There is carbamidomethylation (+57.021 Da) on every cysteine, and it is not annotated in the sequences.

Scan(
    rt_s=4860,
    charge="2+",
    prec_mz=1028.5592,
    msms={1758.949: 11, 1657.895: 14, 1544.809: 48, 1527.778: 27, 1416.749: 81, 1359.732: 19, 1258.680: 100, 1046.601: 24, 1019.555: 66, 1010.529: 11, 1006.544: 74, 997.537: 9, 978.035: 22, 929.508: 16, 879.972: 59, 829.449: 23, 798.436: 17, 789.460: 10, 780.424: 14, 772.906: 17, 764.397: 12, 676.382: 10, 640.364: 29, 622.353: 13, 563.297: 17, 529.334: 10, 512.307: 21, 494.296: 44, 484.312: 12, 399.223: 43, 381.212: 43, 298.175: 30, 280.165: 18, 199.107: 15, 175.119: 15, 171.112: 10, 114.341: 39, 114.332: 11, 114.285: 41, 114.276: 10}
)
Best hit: TPVTIQGTPDKEIISMVAR (99%)
Modified residues: none; Calculated mass: 2055.1034 Da; Error: +0.2 ppm; Explained intensity: 81%; Bond coverage: 13 of 18; Precursor neutral mass: 2055.104 Da
Labelled peaks:
171.112 → a2
175.119 → y1
199.107 → b2
280.165 → b3-H2O
298.175 → b3
381.212 → b4-H2O
399.223 → b4
484.312 → a5
494.296 → b5-H2O
512.307 → b5
563.297 → y5
622.353 → b6-H2O
640.364 → b6
676.382 → y6
764.397 → y14-NH3++
772.906 → y14++
780.424 → b8-H2O
789.460 → y7
798.436 → b8
829.449 → y15++
879.972 → y16++
929.508 → y17++
978.035 → y18++
1019.555 → parent-H2O++
1046.601 → y9
1258.680 → y11
1359.732 → y12
1416.749 → y13
1527.778 → y14-NH3
1544.809 → y14
1657.895 → y15
1758.949 → y16

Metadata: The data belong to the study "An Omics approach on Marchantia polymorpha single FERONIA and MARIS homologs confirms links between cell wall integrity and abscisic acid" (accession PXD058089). The sample analysed here came from Marchantia polymorpha. The sample: run type: fraction series; material: thallus with rhizoids; pooled conditions: Tak-1, Tak-2, Mpfer-1, Mpmri-1; extract: strong cation exchange fractionation; fraction: SCX fraction 8. Digestion protease: trypsin. These are HCD spectra acquired on Q Exactive Plus.